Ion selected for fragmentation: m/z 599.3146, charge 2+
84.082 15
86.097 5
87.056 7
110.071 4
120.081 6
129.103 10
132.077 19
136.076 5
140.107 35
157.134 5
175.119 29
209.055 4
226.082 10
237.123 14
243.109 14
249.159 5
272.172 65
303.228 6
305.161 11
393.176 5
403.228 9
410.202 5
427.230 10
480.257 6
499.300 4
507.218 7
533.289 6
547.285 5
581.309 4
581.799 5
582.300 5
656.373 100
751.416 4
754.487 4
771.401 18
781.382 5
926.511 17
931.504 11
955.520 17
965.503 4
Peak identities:
175.119 y1
403.228 y3
656.373 y6
771.401 y7
955.520 y8
243.109 b2
427.230 b3
533.289 y9-H2O++
226.082 b2-NH3
410.202 b3-NH3
87.056 a1
86.097 L/I immonium
Possible peptides:
  NQK[Propionyl]DPGVLDR, 90%
PTMs: propionylation on K3
Chemical formula: C50H84N16O18
Cleavages seen: 5 of 9
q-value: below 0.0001
Species: Homo sapiens
Observed mass: 1196.615 Da

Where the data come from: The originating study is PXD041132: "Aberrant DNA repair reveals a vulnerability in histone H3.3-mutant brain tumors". The sample was sourced from Homo sapiens. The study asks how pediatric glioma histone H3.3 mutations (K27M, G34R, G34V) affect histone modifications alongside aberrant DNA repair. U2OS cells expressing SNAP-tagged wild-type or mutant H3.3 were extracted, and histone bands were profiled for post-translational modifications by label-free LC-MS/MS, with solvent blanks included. Sample conditions: strain: U2OS; material: cells (histone gel bands from total extract). Proteins were subjected to digestion with trypsin. Acquisition: HCD on Q Exactive HF.